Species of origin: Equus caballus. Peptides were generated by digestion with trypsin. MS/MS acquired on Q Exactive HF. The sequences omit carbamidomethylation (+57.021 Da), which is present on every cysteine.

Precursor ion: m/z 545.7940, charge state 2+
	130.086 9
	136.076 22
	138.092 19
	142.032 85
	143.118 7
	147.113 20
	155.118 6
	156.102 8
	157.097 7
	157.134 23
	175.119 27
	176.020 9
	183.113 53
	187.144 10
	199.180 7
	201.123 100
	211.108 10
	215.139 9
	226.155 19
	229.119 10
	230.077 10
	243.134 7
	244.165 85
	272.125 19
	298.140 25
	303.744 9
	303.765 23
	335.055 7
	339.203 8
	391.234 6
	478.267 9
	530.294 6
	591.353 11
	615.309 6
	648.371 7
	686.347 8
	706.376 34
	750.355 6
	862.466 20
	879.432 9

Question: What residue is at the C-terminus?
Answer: Residue: lysine (K).

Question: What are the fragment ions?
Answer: y1+ at 147.113 | y2+ at 244.165 | y3+ at 391.234 | y4+ at 478.267 | y5+ at 591.353 | y6+ at 706.376 | y8+ at 862.466 | b2+ at 229.119 | y1-NH3+ at 130.086 | y2-H2O+ at 226.155 | b2-H2O+ at 211.108 | a2+ at 201.123 | internal VG at 157.097 | internal GVD at 272.125

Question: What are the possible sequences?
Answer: EVGVDISFPK
Chance of being right: 0.99

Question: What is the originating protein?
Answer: AHNAK nucleoprotein (AHNAK, A0A3Q2HJF2), residues 5672 to 5681 (other genes whose proteins hold it: 1).

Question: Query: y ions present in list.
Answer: y1, y2, y3, y4, y5, y6 and y8.